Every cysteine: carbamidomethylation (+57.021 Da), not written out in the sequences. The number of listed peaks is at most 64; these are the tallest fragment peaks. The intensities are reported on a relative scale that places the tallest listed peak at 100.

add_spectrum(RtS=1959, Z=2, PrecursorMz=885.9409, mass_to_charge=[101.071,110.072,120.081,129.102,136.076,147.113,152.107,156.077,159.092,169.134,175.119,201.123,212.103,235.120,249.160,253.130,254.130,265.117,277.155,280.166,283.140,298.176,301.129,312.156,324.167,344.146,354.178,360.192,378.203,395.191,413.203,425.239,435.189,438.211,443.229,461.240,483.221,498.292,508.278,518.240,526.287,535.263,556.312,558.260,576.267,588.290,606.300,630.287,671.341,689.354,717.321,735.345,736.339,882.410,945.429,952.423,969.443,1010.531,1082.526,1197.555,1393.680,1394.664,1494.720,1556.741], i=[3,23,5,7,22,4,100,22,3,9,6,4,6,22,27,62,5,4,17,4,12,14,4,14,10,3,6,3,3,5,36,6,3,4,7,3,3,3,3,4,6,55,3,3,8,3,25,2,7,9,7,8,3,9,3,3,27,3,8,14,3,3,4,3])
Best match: IYTK[Crotonyl]DISFEAPNAPH 90%
Modified residues: crotonylation on K4 | Elemental formula: C82H119N19O25 | Calculated mass: 1769.8625 Da | Mass error: +2.7 ppm | Matched intensity: 75% | Cleavages seen: 13 of 14 | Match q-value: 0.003 | Protein match: Protein-export protein SecB (secB, P0AG88) | Location: 16-30 | Organism: Escherichia coli | Cleavage: one end was not made by the enzyme | Residues whose order the peaks leave open: I1-Y2
Fragment matches: 253.130 = y2, 535.263 = y5, 413.203 = internal TK[Crotonyl]D, 969.443 = y9, 249.160 = a2, 606.300 = y6, 110.072 = Imm-H, 136.076 = Imm-Y, 235.120 = y2-H2O, 156.077 = y1, 277.155 = b2, 298.176 = internal TK[Crotonyl], 312.156 = internal K[Crotonyl]D, 1197.555 = y11, 283.140 = internal APN, 324.167 = y3, 882.410 = y8, 689.354 = b5, 735.345 = y7, 576.267 = internal YTK[Crotonyl]D, 1082.526 = y10, 671.341 = b5-H2O, 443.229 = internal YTK[Crotonyl]-H2O, 212.103 = internal PN, 354.178 = internal APNA, 526.287 = internal TK[Crotonyl]DI, 425.239 = internal K[Crotonyl]DI, 395.191 = internal TK[Crotonyl]D-H2O, 120.081 = Imm-F, 280.166 = internal TK[Crotonyl]-H2O, 265.117 = internal YT, 518.240 = y5-NH3, 201.123 = internal IS, 1494.720 = y13, 438.211 = y4, 1393.680 = y12, 378.203 = b3, 461.240 = internal YTK[Crotonyl], 556.312 = b4-H2O, 952.423 = y9-NH3, 435.189 = internal SFEA, 360.192 = b3-H2O

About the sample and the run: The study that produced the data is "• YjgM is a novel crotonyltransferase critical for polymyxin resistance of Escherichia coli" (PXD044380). The sample was taken from Escherichia coli. Recorded for this sample: material: whole-cell protein; genotype: wild type; extract: crotonyl-lysine peptide enrichment. Enzymatic digestion was performed using trypsin. Recorded with HCD fragmentation (instrument: Q Exactive).